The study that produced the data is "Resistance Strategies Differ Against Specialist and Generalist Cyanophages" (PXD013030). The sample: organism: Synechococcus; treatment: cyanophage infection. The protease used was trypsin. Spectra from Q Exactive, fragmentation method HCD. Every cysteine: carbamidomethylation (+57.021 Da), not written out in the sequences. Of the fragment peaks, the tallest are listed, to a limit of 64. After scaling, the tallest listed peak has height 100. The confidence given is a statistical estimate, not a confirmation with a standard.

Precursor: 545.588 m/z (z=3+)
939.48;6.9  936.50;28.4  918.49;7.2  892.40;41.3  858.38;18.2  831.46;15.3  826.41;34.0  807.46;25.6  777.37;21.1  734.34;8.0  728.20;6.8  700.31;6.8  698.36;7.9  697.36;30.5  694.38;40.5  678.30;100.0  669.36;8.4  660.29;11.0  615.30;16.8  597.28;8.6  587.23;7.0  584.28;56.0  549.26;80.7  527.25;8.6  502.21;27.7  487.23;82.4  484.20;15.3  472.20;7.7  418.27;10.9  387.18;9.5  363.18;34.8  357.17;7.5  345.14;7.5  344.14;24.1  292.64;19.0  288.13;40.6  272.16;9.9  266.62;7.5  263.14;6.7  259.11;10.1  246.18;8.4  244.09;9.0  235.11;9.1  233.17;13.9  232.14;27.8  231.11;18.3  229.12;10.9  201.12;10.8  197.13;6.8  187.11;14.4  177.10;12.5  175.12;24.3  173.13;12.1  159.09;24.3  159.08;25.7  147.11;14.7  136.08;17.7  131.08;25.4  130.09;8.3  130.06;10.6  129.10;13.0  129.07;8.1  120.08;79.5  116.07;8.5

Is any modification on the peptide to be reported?
Nope.

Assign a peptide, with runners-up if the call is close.
SAIDDLQDVEWMGR - near certain

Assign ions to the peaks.
175.12: y1 +R
232.14: y2 +G
363.18: y3 +M
549.26: y4 +W
678.30: y5 +E
777.37: y6 +V
892.40: y7 +D
159.08: b2 +SA
272.16: b3 +I
387.18: b4 +D
502.21: b5 +D
615.30: b6 +L
858.38: b8 +QD
266.62: y4-NH3++
660.29: y5-H2O
484.20: b5-H2O
597.28: b6-H2O
131.08: a2
344.14: internal-IDD
357.17: internal-DLQ
472.20: internal-DDLQ
159.09: W immonium

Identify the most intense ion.
For m/z 678.30, the assignment is y5: the last 5 residues (EWMGR), charge 1+.

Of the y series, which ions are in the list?
y1, y2, y3, y4, y5, y6 and y7.

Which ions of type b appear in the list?
b2, b3, b4, b5, b6 and b8.

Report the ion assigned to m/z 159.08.
The peak at m/z 159.08 comes from b2, that is, the first 2 residues (SA), charge 1+.